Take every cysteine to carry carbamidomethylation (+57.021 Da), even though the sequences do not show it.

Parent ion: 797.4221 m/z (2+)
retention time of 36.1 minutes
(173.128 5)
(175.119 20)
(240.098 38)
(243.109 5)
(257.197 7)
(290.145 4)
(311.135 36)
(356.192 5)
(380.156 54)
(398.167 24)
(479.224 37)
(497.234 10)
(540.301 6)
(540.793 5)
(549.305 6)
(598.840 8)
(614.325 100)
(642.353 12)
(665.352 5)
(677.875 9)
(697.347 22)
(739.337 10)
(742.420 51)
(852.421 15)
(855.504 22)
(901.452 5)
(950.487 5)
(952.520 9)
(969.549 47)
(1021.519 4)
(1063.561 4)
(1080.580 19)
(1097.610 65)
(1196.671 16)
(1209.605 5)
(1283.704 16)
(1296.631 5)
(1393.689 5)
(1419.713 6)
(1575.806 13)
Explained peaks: 175.119 (y1) | 240.098 (b3) | 243.109 (QN internal) | 290.145 (y2) | 311.135 (b4) | 356.192 (QNI internal) | 380.156 (b5-H2O) | 398.167 (b5) | 479.224 (b6-H2O) | 497.234 (b6) | 540.301 (y9-H2O^2) | 540.793 (y9-NH3^2) | 549.305 (y9^2) | 598.840 (y10^2) | 614.325 (y5) | 642.353 (y11^2) | 677.875 (y12^2) | 739.337 (b8) | 742.420 (y6) | 852.421 (b9) | 855.504 (y7) | 952.520 (y8-NH3) | 969.549 (y8) | 1080.580 (y9-NH3) | 1097.610 (y9) | 1196.671 (y10) | 1283.704 (y11) | 1419.713 (b14)
Best match: AN[-17.0265]AASVQNIKPQVDR
ID confidence: 70%
Other contenders: other, 30%

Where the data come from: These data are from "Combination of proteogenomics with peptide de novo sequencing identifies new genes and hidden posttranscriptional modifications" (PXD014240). Biological source: Sordaria macrospora. Recorded for this sample: strain: R19027 (wild type); genotype: wild type; genome: PRJNA391581; material: mycelium; time: 7 days; medium: BMM liquid medium; method: trypsin digestion, pH 8. The digestion used trypsin.